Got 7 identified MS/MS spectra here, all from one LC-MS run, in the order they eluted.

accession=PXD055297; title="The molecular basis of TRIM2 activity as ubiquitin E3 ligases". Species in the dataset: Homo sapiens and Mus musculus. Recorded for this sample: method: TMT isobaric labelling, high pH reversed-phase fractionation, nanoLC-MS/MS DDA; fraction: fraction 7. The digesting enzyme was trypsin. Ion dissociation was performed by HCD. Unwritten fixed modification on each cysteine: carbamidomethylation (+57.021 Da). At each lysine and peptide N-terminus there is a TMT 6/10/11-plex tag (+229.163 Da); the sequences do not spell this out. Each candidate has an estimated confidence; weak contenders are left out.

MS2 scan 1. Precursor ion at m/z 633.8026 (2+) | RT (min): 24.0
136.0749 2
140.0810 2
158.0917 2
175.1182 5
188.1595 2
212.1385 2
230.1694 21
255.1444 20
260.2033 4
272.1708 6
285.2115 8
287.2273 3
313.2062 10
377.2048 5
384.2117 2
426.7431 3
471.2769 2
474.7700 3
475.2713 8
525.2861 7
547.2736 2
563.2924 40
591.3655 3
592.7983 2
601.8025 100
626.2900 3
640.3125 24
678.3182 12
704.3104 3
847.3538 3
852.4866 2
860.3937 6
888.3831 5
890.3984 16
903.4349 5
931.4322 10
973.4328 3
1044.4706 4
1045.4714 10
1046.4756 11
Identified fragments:
* 136.0749 = imm. Y
* 158.0917 = y1-NH3
* 175.1182 = y1
* 230.1694 = tag ion
* 255.1444 = y2-NH3
* 272.1708 = y2
* 377.2048 = b1
* 525.2861 = b3-CH4SO
* 563.2924 = y5
* 601.8025 = precursor-CH4SO^2+
* 640.3125 = b4-CH4SO
* 678.3182 = y6
* 704.3104 = b4
* 860.3937 = b6-CH4SO
* 890.3984 = y8
* 931.4322 = b7-CH4SO
Best hit: M[+15.9949]PDDYGAPR [0.99]
Molecular formula: C51[13C]4H84N13[15N]O18S
Monoisotopic mass: 1265.5913 Da

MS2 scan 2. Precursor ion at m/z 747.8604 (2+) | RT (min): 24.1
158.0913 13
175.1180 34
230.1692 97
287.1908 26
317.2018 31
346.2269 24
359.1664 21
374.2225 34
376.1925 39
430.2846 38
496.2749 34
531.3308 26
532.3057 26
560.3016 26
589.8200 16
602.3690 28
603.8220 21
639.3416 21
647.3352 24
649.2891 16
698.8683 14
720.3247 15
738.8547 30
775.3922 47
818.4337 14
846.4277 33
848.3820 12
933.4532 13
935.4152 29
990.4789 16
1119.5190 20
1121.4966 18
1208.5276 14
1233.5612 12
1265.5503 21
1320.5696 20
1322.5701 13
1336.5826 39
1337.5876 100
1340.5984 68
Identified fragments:
* 158.0913 = y1-NH3
* 175.1180 = y1
* 230.1692 = tag ion
* 287.1908 = b1
* 346.2269 = a2
* 359.1664 = y3-NH3
* 374.2225 = b2
* 376.1925 = y3
* 532.3057 = a3
* 560.3016 = b3
* 647.3352 = b4
* 649.2891 = y6
* 720.3247 = y7
* 738.8547 = precursor-H2O^2+
* 775.3922 = b5
* 818.4337 = a6
* 846.4277 = b6
* 848.3820 = y8
* 933.4532 = b7
* 935.4152 = y9
* 990.4789 = b8
* 1119.5190 = b9
* 1121.4966 = y10
* 1208.5276 = y11
* 1233.5612 = b10
Best hit: GSWSQASGENSR [0.99]
Molecular formula: C58[13C]4H96N19[15N]O23
Monoisotopic mass: 1493.7062 Da
From protein: Lysine-specific demethylase 3B (Kdm3b, Q6ZPY7)
Residues: 453-464

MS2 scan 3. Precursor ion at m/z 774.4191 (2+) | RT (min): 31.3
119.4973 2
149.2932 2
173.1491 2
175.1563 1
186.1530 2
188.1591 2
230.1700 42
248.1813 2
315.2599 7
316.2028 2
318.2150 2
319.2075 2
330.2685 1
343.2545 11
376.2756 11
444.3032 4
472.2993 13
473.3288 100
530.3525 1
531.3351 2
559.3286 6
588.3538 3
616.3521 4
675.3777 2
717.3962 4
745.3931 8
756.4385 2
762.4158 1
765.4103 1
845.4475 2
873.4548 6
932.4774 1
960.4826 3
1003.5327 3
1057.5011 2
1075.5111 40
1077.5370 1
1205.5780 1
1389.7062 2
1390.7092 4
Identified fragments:
* 230.1700 = tag ion
* 315.2599 = a1
* 343.2545 = b1
* 376.2756 = y1
* 444.3032 = a2
* 472.2993 = b2
* 473.3288 = y2
* 531.3351 = a3
* 559.3286 = b3
* 588.3538 = y3
* 616.3521 = b4
* 717.3962 = a5
* 745.3931 = b5
* 765.4103 = precursor-H2O^2+
* 873.4548 = b6
* 932.4774 = y6
* 960.4826 = b7
* 1057.5011 = b8-H2O
* 1075.5111 = b8
* 1205.5780 = y9
Best hit: LESGEQSDPK [0.99]
Molecular formula: C60[13C]8H112N14[15N]2O24
Monoisotopic mass: 1546.8244 Da
From protein: Treacle protein (Tcof1, O08784)
Residues: 1261-1270

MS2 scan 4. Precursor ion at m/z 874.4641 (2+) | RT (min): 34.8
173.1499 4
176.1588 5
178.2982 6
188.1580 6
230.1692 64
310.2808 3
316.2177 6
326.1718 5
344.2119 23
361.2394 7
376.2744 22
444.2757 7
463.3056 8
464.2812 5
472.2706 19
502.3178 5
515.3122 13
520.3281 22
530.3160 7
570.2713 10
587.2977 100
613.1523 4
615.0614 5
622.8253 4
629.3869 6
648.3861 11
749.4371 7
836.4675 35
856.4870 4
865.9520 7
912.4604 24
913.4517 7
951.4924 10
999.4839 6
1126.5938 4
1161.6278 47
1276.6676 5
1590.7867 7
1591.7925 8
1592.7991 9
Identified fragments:
* 230.1692 = tag ion
* 316.2177 = a1
* 326.1718 = int. DPL
* 344.2119 = b1
* 376.2744 = y1
* 444.2757 = a2
* 463.3056 = y2
* 472.2706 = b2
* 502.3178 = y3-H2O
* 520.3281 = y3
* 570.2713 = b3-NH3
* 587.2977 = b3
* 648.3861 = y4
* 749.4371 = y5
* 836.4675 = y6
* 865.9520 = precursor-NH3^2+
* 912.4604 = b6
* 951.4924 = y7
* 999.4839 = b7
* 1161.6278 = y9
Best hit: NQDPLDSTQGSK [0.99]
Molecular formula: C67[13C]8H124N18[15N]2O27
Monoisotopic mass: 1746.9154 Da
From protein: WASH complex subunit 2 (Washc2, Q6PGL7)
Residues: 910-921

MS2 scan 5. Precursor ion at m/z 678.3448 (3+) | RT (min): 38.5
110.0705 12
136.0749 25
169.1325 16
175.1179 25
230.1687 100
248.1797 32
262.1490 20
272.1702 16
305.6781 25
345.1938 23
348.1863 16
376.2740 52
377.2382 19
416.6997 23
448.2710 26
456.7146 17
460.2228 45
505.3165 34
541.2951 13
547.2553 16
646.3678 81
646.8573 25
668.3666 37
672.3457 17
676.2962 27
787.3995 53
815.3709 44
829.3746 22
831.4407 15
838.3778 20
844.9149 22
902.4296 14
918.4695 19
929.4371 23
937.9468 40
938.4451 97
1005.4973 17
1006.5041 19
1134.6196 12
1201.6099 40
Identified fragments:
* 136.0749 = imm. Y
* 230.1687 = tag ion
* 345.1938 = b1
* 376.2740 = y1
* 416.6997 = b5^2+
* 456.7146 = b6-NH3^2+
* 460.2228 = b2
* 505.3165 = y2
* 547.2553 = b3
* 668.3666 = y3
* 672.3457 = precursor-H2O^3+
* 676.2962 = b4
* 787.3995 = y11^2+
* 815.3709 = b5-NH3
* 829.3746 = b12^2+
* 831.4407 = y4
* 844.9149 = y12^2+
* 918.4695 = y5
* 929.4371 = b6
* 1005.4973 = y6
* 1006.5041 = y6 isotope
* 1201.6099 = y8
Best hit: DDSERPVSSYYEK [0.99]
Molecular formula: C83[13C]8H139N19[15N]2O31
Monoisotopic mass: 2032.0155 Da
From protein: Jouberin (Ahi1, Q8K3E5)
Residues: 232-244

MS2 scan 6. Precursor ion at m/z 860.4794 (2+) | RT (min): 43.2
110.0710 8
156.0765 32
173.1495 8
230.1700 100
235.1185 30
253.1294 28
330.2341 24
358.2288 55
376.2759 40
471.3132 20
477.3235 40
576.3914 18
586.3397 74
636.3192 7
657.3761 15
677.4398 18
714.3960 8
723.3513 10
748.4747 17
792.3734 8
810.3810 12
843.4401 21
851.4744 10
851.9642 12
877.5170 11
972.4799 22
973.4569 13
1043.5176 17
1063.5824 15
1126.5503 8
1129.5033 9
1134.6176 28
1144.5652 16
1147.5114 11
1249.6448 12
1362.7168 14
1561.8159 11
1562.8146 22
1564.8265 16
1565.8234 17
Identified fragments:
* 230.1700 = tag ion
* 330.2341 = a1
* 358.2288 = b1
* 376.2759 = y1
* 471.3132 = b2
* 477.3235 = y2
* 576.3914 = y3
* 586.3397 = b3
* 657.3761 = b4
* 677.4398 = y4
* 714.3960 = b5
* 748.4747 = y5
* 843.4401 = b6
* 851.4744 = precursor-H2O^2+
* 851.9642 = precursor-NH3^2+
* 877.5170 = y6
* 972.4799 = b7
* 1043.5176 = b8
* 1063.5824 = y8
* 1126.5503 = b9-H2O
* 1134.6176 = y9
* 1144.5652 = b9
* 1249.6448 = y10
Best hit: QLDAGEEATVTK [0.99]
Molecular formula: C68[13C]8H128N16[15N]2O26
Monoisotopic mass: 1718.9456 Da
From protein: Prolyl 4-hydroxylase subunit alpha-2 (P4ha2, Q60716)
Residues: 197-208

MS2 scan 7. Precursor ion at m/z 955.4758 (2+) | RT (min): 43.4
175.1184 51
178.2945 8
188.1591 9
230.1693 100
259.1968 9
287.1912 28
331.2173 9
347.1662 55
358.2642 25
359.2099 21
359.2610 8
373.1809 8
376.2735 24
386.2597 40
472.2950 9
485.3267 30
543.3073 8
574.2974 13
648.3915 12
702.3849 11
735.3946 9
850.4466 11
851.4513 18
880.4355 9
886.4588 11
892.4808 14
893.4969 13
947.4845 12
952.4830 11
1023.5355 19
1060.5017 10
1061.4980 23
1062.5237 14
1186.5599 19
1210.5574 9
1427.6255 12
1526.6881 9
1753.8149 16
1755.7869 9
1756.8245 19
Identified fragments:
* 175.1184 = y1
* 230.1693 = tag ion
* 259.1968 = a1
* 287.1912 = b1
* 347.1662 = y3
* 358.2642 = a2
* 386.2597 = b2
* 485.3267 = b3
* 648.3915 = b4
* 850.4466 = b6
* 1060.5017 = y10
Best hit: GVVYSDTALQGQDGDR [0.90]
Molecular formula: C77[13C]4H129N22[15N]O30
Monoisotopic mass: 1908.9380 Da
From protein: Death domain-containing membrane protein NRADD (Nradd, Q8CJ26)
Residues: 8-23